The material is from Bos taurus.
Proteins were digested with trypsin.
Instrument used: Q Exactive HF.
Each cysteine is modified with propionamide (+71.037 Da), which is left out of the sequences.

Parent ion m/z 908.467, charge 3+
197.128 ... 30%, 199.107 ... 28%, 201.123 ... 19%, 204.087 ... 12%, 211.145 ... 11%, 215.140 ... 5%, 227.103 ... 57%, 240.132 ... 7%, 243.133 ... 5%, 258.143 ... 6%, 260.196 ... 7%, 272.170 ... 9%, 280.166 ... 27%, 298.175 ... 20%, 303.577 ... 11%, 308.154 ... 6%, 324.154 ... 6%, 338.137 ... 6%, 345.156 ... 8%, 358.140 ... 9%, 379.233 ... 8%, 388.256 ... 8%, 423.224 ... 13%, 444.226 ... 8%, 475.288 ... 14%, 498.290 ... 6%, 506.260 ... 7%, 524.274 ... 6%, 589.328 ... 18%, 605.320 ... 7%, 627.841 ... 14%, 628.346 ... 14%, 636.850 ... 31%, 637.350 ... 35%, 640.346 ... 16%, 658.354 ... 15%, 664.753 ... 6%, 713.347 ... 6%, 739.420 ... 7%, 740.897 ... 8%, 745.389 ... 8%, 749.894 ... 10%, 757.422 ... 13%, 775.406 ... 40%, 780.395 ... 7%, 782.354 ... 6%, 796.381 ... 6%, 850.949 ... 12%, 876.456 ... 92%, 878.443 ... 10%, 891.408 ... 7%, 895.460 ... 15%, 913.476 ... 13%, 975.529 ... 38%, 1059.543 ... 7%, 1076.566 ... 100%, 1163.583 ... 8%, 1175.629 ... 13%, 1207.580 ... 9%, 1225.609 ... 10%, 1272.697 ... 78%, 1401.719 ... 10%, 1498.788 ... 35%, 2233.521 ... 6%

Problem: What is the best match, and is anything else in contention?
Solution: VTLGCLVSSYMPEPVTVTWNSGALK (0.98)

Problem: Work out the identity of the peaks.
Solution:
m/z 197.128: internal PV
m/z 199.107: internal PE-CO
m/z 201.123: b2
m/z 215.140: internal TL
m/z 227.103: internal PE
m/z 260.196: y2
m/z 280.166: internal PVT-H2O
m/z 298.175: internal PVT
m/z 324.154: internal PEP
m/z 345.156: internal LGC
m/z 358.140: internal MPE
m/z 388.256: y4
m/z 423.224: internal PEPV
m/z 444.226: internal GCLV
m/z 475.288: y5
m/z 498.290: internal PVTVT
m/z 524.274: internal PEPVT
m/z 589.328: y6
m/z 627.841: y12-H2O^2
m/z 628.346: y12-NH3^2
m/z 636.850: y12^2
m/z 637.350: y12^2 13C
m/z 640.346: b6-H2O
m/z 658.354: b6
m/z 739.420: b7-H2O
m/z 740.897: y14-H2O^2
m/z 749.894: y14^2
m/z 757.422: b7
m/z 775.406: y7
m/z 876.456: y8
m/z 913.476: b9-H2O
m/z 975.529: y9
m/z 1059.543: y10-NH3
m/z 1076.566: y10
m/z 1175.629: y11
m/z 1207.580: b11-H2O
m/z 1225.609: b11
m/z 1272.697: y12
m/z 1401.719: y13
m/z 1498.788: y14

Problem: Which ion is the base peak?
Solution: For m/z 1076.566, the assignment is y10: the last 10 residues (TVTWNSGALK), charge 1+.

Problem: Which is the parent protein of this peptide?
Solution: Ig-like domain-containing protein (A0A3Q1M3L6), residues 49 to 73 (not unique: other genes encoding it, 1).